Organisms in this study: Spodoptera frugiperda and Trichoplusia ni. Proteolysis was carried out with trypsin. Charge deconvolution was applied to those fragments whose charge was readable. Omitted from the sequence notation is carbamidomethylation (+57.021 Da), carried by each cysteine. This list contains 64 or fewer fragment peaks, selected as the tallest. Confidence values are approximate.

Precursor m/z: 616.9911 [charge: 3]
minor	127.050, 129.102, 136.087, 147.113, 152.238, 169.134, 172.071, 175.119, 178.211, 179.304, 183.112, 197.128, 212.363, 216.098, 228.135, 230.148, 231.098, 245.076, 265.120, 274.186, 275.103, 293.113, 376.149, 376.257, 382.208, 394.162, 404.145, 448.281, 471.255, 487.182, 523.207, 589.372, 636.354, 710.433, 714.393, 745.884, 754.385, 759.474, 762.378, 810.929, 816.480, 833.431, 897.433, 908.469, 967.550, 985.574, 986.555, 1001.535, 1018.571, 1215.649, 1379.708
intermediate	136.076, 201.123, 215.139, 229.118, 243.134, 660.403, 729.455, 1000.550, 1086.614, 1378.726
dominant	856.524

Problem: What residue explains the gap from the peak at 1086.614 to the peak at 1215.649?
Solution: Here the gap is 129.035, a match for glutamate (E) with its residue mass of 129.043.

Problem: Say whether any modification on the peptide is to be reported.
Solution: No modifications to list.

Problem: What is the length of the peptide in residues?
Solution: It has 16 residues.

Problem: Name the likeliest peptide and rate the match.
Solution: VEIEYETEPVANVTKK [high]

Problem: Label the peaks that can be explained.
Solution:
  147.113 y1+
  376.257 y3+
  589.372 y5+
  660.403 y6+
  759.474 y7+
  856.524 y8+
  985.574 y9+
  1086.614 y10+
  1215.649 y11+
  1378.726 y12+
  754.385 y13++
  810.929 y14++
  229.118 b2+
  129.102 y1-H2O+
  967.550 y9-H2O+
  745.884 y13-NH3++
  201.123 a2+
  169.134 internal-PV-CO
  197.128 internal-PV
  215.139 internal-EI-CO
  230.148 internal-TK
  231.098 internal-ET
  243.134 internal-EI
  265.120 internal-EY-CO
  275.103 internal-EY-H2O
  293.113 internal-EY
  376.149 internal-YET-H2O
  382.208 internal-PVAN
  394.162 internal-YET
  523.207 internal-EYET
  136.076 immonium Y

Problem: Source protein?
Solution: Protein MAK16 homolog (LOC113507314, A0A7E5WYN5, Trichoplusia ni), residues 279 to 294.